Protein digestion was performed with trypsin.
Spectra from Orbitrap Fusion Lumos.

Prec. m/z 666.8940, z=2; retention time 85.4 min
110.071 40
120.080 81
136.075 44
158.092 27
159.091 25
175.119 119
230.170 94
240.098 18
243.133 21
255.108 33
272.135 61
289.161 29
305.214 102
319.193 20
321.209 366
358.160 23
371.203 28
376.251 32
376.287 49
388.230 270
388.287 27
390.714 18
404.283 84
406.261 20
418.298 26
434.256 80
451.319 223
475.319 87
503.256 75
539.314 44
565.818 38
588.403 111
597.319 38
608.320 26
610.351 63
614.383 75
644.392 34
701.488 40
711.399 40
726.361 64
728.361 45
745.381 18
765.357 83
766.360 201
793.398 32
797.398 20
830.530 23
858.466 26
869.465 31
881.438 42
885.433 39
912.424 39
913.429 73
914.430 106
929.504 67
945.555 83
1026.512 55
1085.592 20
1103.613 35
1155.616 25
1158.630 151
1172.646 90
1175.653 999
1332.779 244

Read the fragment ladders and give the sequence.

Precursor neutral mass is 1331.773 Da (m/z 666.8940, charge state 2+).

y ladder, starting at 19.018 for water plus a proton, read from the C-terminus:
y1 175.119: +156.101 = R
y2 289.161: +114.042 = N
y3 388.230: +99.069 = V
y4 503.256: +115.026 = D
y6 745.381: +242.125 = possibly E + L/I (order not shown)
y7 858.466: +113.085 = L/I
y8 929.504: +71.038 = A
What remains between the final y ion and the whole peptide (MH+)? 403.28 = V with the terminal +304.21

Here is the b series, read from the N-terminus and starting from a proton (1.007):
b1 404.283: +403.276 = V with the terminal +304.21
b2 475.319: +71.036 = A
b3 588.403: +113.084 = L/I
b4 701.488: +113.085 = L/I
b5 830.530: +129.042 = E
b6 945.555: +115.025 = D
How far from the last b ion to MH+ minus water? 369.22 = unidentified residues

Peptide: [TMTpro]-VALLEDVNR | calculated mass: 1331.773 Da. The masses do not tell L from I, so that choice is not read from the ladders.

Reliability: confident, 99%
Fragment matches:
y1+ 175.119
y2+ 289.161
y3+ 388.230
y4+ 503.256
y6+ 745.381
y7+ 858.466
y8+ 929.504
b1+ 404.283
b2+ 475.319
b3+ 588.403
b4+ 701.488
b5+ 830.530
b6+ 945.555
y1-NH3+ 158.092
y2-NH3+ 272.135
y3-NH3+ 371.203
y6-NH3+ 728.361
a1+ 376.287
precursor+ 1332.779
int LED 358.160
tag ion 305.214